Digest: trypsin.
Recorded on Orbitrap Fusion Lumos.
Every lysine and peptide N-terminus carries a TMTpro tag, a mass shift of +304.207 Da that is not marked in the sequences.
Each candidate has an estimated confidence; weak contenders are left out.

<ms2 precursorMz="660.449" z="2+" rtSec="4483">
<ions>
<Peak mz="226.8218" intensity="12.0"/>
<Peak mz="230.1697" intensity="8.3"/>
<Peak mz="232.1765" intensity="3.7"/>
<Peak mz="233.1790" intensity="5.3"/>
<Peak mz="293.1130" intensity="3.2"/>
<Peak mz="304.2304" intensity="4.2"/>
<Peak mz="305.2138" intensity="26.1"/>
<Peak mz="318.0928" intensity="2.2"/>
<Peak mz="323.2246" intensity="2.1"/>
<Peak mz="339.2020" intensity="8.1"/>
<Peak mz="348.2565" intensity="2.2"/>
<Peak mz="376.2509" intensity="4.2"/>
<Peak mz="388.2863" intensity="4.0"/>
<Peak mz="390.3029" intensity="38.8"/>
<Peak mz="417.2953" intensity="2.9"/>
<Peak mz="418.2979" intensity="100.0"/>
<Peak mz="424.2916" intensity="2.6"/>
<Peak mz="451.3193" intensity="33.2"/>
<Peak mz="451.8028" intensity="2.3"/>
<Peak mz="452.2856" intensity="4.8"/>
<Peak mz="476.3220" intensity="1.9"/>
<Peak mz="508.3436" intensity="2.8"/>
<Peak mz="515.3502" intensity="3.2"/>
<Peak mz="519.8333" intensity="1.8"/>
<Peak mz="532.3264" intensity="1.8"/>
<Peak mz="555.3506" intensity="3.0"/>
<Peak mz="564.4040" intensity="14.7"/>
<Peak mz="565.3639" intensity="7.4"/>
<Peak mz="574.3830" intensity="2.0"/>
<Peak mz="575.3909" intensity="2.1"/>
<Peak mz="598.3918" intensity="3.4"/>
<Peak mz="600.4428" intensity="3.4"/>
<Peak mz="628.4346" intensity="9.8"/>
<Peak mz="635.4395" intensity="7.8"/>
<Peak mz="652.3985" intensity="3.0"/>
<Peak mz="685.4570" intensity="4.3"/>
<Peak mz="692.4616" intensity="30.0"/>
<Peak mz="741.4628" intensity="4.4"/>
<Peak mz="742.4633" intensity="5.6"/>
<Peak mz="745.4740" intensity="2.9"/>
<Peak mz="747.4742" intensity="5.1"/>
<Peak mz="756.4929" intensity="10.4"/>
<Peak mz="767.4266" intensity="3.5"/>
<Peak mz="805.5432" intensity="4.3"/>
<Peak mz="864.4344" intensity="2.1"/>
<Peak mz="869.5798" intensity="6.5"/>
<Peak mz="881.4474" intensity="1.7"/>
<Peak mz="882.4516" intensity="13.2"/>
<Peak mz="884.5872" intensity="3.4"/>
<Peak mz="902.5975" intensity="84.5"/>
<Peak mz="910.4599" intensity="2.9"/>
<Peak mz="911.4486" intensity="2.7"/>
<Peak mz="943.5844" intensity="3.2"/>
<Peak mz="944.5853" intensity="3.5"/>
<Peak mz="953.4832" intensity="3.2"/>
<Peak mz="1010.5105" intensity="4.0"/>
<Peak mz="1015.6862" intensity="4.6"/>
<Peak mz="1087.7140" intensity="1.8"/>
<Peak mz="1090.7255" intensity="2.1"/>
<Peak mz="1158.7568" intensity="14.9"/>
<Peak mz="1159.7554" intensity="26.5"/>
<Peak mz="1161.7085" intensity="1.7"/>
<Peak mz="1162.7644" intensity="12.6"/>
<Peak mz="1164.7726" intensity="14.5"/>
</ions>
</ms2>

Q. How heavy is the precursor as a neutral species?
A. 1318.883 Da, from (m/z − 1.00728) × 2.

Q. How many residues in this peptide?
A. The peptide has 7 residues.

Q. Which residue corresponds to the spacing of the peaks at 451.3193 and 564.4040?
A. The gap amounts to 113.0847; the matching residue is leucine or isoleucine (L/I) at residue mass 113.0841.

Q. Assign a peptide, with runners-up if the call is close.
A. LPIGAIK - confident

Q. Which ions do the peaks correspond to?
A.
ion	m/z
b1	418.2979
y6	902.5975
a1	390.3029
y1	451.3193
y4	692.4616
intact tag	305.2138
y2	564.4040
b5	756.4929
b3	628.4346
int(PIGA)	339.2020
y3	635.4395
b6	869.5798
int(PIGAI)	452.2856
y5	805.5432
b4	685.4570
a3	600.4428
b2	515.3502
y6++	451.8028

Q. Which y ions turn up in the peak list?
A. y1, y2, y3, y4, y5 and y6.

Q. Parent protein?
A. Ribosomal RNA small subunit methyltransferase G 3 (rsmG3, Q6MGL7), residues 205 to 211.